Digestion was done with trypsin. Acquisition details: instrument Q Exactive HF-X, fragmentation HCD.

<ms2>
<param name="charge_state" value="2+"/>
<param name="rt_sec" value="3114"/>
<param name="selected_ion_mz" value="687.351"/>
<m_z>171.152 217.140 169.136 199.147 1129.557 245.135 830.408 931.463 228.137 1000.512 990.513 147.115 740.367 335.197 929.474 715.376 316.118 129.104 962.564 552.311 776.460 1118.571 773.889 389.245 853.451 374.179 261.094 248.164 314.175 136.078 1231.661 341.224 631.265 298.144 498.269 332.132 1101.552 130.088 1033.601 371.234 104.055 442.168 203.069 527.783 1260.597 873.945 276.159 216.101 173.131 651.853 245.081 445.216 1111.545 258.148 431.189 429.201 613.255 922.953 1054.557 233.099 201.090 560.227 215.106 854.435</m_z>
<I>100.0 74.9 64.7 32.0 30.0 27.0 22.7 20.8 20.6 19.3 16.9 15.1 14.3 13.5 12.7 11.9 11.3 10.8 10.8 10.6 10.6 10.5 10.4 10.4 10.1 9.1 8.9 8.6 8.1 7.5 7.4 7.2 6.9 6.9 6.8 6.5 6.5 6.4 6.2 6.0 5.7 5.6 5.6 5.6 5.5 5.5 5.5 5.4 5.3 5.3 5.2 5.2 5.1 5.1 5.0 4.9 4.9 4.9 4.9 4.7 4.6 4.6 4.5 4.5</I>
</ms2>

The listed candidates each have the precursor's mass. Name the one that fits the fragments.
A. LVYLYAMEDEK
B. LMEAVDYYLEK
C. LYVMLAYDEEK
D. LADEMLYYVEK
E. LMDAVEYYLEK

Chosen: B (LMEAVDYYLEK).

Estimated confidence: high
Explained peaks: y1 147.12; y2 276.16; y3 389.25; y4 552.31; y5 715.38; y6 830.41; y7 929.47; y8 1000.51; y9 1129.56; y10 1260.60; b2 245.14; b3 374.18; b4 445.22; y1-H2O 129.10; y1-NH3 130.09; y2-H2O 258.15; y3-H2O 371.23; y9-H2O 1111.55; a2 217.14; MEA internal 332.13; DYY internal 442.17; immonium M 104.06; immonium Y 136.08